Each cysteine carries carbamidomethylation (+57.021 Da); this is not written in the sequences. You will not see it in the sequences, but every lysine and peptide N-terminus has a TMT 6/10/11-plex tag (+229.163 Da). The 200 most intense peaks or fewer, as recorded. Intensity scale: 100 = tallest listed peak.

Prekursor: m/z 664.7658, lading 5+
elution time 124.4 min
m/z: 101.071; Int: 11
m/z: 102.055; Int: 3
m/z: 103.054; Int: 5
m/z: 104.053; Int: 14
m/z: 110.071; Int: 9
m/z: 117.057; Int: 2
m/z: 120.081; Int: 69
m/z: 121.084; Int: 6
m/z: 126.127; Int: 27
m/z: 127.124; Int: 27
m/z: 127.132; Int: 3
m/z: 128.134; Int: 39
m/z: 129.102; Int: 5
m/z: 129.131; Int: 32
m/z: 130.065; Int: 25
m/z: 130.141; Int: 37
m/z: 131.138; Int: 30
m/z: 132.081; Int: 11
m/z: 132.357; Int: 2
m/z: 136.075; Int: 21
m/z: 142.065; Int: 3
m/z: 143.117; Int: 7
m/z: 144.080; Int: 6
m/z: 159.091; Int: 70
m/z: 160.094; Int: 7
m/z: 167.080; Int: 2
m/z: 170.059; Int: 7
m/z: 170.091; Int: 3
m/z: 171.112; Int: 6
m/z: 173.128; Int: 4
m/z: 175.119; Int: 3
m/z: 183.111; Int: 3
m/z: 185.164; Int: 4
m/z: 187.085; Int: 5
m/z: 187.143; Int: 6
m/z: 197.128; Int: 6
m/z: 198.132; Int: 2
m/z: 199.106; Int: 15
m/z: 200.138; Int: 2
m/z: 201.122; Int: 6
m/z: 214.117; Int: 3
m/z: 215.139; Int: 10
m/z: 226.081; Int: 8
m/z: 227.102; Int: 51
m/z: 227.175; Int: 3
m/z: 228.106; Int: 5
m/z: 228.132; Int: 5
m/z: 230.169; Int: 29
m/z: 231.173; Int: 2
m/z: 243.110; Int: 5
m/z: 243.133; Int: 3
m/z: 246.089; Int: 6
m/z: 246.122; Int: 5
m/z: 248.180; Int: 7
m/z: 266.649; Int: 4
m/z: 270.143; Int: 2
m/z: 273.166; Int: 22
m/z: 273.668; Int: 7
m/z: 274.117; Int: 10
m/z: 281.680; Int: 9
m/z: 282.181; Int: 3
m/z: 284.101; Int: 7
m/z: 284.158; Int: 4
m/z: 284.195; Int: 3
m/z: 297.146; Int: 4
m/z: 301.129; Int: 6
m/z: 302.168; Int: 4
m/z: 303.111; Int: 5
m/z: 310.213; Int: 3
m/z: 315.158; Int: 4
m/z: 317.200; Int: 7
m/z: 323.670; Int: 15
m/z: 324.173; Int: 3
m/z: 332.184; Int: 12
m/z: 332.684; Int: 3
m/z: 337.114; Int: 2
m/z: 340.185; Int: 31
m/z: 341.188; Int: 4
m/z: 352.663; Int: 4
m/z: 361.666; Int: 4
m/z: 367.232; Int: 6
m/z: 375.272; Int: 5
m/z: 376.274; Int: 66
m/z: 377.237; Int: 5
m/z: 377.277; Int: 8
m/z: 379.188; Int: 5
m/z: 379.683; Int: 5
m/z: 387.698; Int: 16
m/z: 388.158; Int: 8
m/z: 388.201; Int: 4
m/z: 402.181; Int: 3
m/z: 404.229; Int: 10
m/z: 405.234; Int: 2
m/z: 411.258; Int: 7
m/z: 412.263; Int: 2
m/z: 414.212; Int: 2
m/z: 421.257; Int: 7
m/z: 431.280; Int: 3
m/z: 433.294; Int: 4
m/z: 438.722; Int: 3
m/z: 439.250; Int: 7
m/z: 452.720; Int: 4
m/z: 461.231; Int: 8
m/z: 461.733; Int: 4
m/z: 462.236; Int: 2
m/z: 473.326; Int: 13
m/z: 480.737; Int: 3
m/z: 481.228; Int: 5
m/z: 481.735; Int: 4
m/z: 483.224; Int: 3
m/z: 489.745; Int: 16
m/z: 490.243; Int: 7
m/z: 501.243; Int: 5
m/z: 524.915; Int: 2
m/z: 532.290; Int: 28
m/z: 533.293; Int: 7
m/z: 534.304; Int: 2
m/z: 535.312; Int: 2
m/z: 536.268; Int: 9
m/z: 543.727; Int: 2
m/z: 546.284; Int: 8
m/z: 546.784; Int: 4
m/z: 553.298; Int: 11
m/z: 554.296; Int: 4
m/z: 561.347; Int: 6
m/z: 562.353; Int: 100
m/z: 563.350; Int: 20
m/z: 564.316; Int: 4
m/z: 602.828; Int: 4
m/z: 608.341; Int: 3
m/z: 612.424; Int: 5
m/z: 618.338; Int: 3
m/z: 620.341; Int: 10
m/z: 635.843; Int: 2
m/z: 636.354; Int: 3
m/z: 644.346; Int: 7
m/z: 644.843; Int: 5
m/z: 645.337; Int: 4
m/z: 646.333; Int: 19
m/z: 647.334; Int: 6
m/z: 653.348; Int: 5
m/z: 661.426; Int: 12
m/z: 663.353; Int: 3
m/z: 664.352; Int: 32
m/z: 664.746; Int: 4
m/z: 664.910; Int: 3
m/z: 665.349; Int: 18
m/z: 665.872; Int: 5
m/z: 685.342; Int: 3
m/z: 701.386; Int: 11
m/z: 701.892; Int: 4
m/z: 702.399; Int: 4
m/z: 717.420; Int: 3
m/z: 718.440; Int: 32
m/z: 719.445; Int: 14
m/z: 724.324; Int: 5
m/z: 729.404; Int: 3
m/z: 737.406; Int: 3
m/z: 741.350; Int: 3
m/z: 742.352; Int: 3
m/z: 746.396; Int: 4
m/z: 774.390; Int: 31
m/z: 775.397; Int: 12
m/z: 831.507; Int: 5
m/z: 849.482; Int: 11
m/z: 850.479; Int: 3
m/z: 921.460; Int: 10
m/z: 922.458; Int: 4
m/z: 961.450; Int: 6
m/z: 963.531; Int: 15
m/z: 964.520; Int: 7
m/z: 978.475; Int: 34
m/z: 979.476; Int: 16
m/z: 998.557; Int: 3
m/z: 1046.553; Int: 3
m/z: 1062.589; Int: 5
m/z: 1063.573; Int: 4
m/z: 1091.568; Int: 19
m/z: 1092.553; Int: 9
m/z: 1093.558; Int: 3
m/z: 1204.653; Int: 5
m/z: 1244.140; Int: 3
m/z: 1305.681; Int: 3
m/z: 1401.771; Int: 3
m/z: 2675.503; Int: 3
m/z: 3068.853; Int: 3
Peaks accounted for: 376.274 -> y1 | 562.353 -> y2 | 281.680 -> y2++ | 661.426 -> y3 | 718.440 -> y4 | 849.482 -> y5 | 963.531 -> y6 | 1062.589 -> y7 | 1401.771 -> y10 | 701.386 -> y10++ | 317.200 -> b1 | 404.229 -> b2 | 532.290 -> b3 | 646.333 -> b4 | 774.390 -> b5 | 921.460 -> b6 | 978.475 -> b7 | 1091.568 -> b8 | 1204.653 -> b9 | 1305.681 -> b10 | 273.166 -> y2-NH3++ | 644.346 -> y9-NH3++ | 961.450 -> b7-NH3 | 618.338 -> a4 | 746.396 -> a5 | 1063.573 -> a8 | 143.117 -> int GI-CO | 171.112 -> int GI | 173.128 -> int LS-CO | 183.111 -> int LS-H2O | 187.143 -> int LT-CO | 197.128 -> int LT-H2O | 199.106 -> int PE-CO | 200.138 -> int NI-CO | 201.122 -> int LS | 214.117 -> int VN | 215.139 -> int LT | 227.102 -> int PE | 227.175 -> int IL | 228.132 -> int NI | 243.110 -> int QN | 243.133 -> int EL | 246.089 -> int NM | 246.122 -> int SW-CO | 274.117 -> int SW | 284.158 -> int TLS-H2O | 284.195 -> int GIL | 301.129 -> int WN | 302.168 -> int TLS | 303.111 -> int NMG | 340.185 -> int IPE | 388.158 -> int SWN | 402.181 -> int VNMG | 414.212 -> int WNI | 439.250 -> int PELV | 501.243 -> int LSWN | 553.298 -> int PELVN | 101.071 -> immonium Q | 102.055 -> immonium E | 104.053 -> immonium M | 120.081 -> immonium F | 159.091 -> immonium W | 230.169 -> intact tag | 126.127 -> reporter ion | 127.124 -> reporter ion | 127.132 -> reporter ion | 128.134 -> reporter ion | 129.131 -> reporter ion | 130.141 -> reporter ion | 131.138 -> reporter ion | 121.084 -> immonium F M+1 | 160.094 -> immonium W M+1 | 228.106 -> int PE M+1 | 231.173 -> intact tag M+1 | 273.668 -> y2-NH3++ M+1 | 282.181 -> y2++ M+1 | 341.188 -> int IPE M+1 | 377.277 -> y1 M+1 | 405.234 -> b2 M+1 | 533.293 -> b3 M+1 | 554.296 -> int PELVN M+1 | 644.843 -> y9-NH3++ M+1 | 647.334 -> b4 M+1 | 701.892 -> y10++ M+1 | 702.399 -> y10++ M+2 | 719.445 -> y4 M+1 | 775.397 -> b5 M+1 | 850.479 -> y5 M+1 | 922.458 -> b6 M+1 | 979.476 -> b7 M+1
What it could be: {"SSQNQFGILTLSWNIPELVNMGVWK": "secure"}
PTMs: only the fixed ones
Formula: C147[13C]8H241N35[15N]2O41S
Theoretical neutral mass: 3318.7840 Da
Protein: Complement C3 (C3, Q2UVX4)
Protein's organism: Bos taurus

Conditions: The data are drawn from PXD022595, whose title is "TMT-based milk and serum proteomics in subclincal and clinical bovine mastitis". organism=Bos taurus. Naturally occurring bovine mastitis was studied by quantifying milk and serum proteome changes in healthy cows, cows with subclinical mastitis and cows with clinical mastitis. Samples from individual cows were TMT sixplex labelled together with a pooled internal standard and analysed by shotgun LC-MS/MS; these runs are the serum sets. Conditions of this sample: material: serum. Enzymatic digestion was performed using trypsin. Instrument of acquisition: Q Exactive.